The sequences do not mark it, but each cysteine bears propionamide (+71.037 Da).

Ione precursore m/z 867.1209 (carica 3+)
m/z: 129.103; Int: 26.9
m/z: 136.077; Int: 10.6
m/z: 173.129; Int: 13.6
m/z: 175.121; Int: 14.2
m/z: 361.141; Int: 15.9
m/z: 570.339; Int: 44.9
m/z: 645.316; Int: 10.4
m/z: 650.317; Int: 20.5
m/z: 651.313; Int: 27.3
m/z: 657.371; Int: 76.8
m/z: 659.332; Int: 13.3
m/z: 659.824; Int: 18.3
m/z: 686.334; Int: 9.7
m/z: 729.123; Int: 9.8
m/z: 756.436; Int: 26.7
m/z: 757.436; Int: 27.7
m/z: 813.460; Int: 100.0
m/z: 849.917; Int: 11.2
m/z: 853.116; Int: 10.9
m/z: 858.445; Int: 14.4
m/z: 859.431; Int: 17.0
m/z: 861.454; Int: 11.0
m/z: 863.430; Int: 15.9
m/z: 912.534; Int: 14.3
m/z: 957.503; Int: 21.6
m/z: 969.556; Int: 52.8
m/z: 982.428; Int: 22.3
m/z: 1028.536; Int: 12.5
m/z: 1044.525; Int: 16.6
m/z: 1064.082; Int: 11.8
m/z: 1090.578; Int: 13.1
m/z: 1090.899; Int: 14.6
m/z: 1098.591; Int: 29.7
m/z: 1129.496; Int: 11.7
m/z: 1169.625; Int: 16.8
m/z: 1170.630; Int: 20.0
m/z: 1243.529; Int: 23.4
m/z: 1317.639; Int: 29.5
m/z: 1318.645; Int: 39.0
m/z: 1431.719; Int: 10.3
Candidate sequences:
#1 LDRN[Deamidated]GVTTVSSGEIAEGVGVSPAQVR [90%]
PTMs: deamidation on N4 | Monoisotopic mass: 2598.3249 Da | Mass error: +6.1 ppm | Share of listed intensity explained: 62% | Backbone bonds with an ion: 13 of 25 | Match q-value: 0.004 | Measured neutral mass: 2598.341 Da
Matched peaks:
175.121  y1
570.339  y5
657.371  y6
756.436  y7
813.460  y8
912.534  y9
969.556  y10
1098.591  y11
1169.625  y12
858.445  b8
957.503  b9
1044.525  b10
1317.639  b13
659.332  b13^2
650.317  b13-H2O^2
861.454  precursor-NH3^3
1170.630  y12+i
1318.645  b13+i

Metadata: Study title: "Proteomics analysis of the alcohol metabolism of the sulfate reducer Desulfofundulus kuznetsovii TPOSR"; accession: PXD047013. The specimen is from Desulfofundulus sp. TPOSR. Sample conditions: strain: TPOSR (DSM 110707); genome: GCF_011393055.1; material: cells; treatment: lactate (20 mM) as electron donor; time: mid-exponential phase. Protease used: trypsin. Instrument: Orbitrap Exploris 480 (fragmentation by HCD).